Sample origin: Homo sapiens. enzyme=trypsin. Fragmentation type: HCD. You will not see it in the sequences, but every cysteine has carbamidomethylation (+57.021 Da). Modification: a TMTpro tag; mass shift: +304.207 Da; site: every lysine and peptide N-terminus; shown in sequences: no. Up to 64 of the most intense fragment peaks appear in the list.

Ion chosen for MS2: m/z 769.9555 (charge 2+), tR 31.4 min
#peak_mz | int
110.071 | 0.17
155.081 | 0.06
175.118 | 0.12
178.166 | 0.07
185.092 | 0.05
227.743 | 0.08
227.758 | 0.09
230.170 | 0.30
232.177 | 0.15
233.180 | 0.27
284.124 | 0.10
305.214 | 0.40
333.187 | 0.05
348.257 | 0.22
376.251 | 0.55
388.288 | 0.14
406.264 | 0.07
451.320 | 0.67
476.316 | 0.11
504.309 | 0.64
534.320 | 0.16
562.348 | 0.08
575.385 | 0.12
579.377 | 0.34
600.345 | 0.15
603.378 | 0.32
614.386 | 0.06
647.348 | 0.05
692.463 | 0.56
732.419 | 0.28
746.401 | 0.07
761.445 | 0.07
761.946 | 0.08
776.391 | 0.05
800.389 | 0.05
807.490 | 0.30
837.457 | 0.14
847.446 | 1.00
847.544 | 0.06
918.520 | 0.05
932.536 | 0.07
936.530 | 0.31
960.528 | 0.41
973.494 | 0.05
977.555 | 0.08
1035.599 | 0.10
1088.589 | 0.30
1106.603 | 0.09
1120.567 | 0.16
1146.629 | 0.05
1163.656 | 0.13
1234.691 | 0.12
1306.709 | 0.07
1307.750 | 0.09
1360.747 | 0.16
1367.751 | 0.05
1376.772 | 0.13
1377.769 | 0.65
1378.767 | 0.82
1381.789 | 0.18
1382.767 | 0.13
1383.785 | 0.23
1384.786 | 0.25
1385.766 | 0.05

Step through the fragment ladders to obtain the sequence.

Precursor m/z 769.9555, charge 2+, neutral mass 1537.896 Da.

The y ladder begins at 19.018 (water plus a proton) and is read from the C-terminus:
y1 451.320: +432.302 = K(+304.21)
y2 579.377: +128.057 = Q
y3 692.463: +113.086 = L/I
y4 807.490: +115.027 = D
y5 936.530: +129.040 = E
y6 1035.599: +99.069 = V
y7 1163.656: +128.057 = Q
Final y -> MH+: 375.25 = A with the terminal +304.21

We read the b series from the N-terminus, starting from a proton (1.007):
b1 376.251: +375.244 = A with the terminal +304.21
b2 504.309: +128.058 = Q
b3 603.378: +99.069 = V
b4 732.419: +129.041 = E
b5 847.446: +115.027 = D
b6 960.528: +113.082 = L/I
b7 1088.589: +128.061 = Q
The whole peptide (MH+ - H2O) lies 432.30 above the last b ion, matching K(+304.21)

So the match is AQVEDLQK, and its mass works out to 1537.896 Da. The ladders do not distinguish L from I.

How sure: 99%
Marked peaks:
305.214  whole tag
348.257  a1
376.251  b1
451.320  y1
476.316  a2
504.309  b2
562.348  y2-NH3
575.385  a3
579.377  y2
603.378  b3
692.463  y3
732.419  b4
761.445  p-NH3++
761.946  p-NH3++ 13C
807.490  y4
847.446  b5
918.520  y5-H2O
932.536  a6
936.530  y5
960.528  b6
1035.599  y6
1088.589  b7
1146.629  y7-NH3
1163.656  y7